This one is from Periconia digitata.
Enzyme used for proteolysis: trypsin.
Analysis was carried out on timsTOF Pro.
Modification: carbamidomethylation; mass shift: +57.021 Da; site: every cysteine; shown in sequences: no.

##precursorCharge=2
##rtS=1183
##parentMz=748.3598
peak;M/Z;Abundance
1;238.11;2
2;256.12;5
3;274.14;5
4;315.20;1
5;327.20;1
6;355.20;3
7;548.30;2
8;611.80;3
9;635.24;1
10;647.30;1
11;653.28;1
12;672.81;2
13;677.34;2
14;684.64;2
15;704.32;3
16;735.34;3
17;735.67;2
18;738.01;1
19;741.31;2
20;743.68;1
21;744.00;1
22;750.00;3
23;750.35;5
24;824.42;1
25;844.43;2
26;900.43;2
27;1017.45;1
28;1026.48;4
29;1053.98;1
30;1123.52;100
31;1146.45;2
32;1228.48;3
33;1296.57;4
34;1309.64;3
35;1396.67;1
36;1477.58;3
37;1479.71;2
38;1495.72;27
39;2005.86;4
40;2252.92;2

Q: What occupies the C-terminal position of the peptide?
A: Lysine [K].

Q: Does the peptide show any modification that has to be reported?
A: No.

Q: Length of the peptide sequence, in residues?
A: 14 residues.

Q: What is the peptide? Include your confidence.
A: VSSVPSDFESQSVK
Confidence: 0.99
Alternatives: nothing close

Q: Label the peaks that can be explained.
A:
b3: 274.14
y3-H2O: 315.20
b4-H2O: 355.20
y5: 548.30
y11^2+: 611.80
y6: 677.34
y7: 824.42
b10-H2O: 1017.45
y9: 1026.48
y10: 1123.52
y12: 1309.64
y13: 1396.67
parent: 1495.72

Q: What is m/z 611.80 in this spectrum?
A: The signal at m/z 611.80 is annotated y11^2+: the last 11 residues (VPSDFESQSVK), charge 2+.

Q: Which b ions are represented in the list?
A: b3.

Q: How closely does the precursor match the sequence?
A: The mass error is -10.1 ppm, as the calculated m/z is 748.3674.

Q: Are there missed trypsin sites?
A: No site was missed.